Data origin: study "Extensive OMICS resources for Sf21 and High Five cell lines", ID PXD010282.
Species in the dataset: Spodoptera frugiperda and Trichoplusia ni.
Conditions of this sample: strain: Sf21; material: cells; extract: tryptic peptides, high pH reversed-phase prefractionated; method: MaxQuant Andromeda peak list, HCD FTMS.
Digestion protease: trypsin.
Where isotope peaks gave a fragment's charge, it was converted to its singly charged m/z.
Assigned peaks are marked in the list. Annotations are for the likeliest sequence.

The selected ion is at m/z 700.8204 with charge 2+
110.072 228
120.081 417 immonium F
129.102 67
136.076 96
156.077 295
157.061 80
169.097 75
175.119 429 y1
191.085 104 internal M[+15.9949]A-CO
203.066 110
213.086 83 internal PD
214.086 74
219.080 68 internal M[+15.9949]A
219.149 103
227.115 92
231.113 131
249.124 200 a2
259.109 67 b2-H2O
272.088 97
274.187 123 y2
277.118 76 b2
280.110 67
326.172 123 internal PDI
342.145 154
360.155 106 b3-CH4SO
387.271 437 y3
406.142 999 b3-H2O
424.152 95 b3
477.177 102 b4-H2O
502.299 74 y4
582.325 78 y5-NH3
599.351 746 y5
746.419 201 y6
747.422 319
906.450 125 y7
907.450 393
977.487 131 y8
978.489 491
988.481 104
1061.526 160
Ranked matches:
- EFM[+15.9949]AC[+57.0215]FPDIVR 99%
Modified residues: oxidation on M3 and carbamidomethylation on C5
Elemental formula: C62H93N15O18S2
Calculated mass: 1399.6264 Da
Precursor error: -0.1 ppm
Bond coverage: 9 of 10
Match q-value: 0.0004
Order taken from the database: E1-F2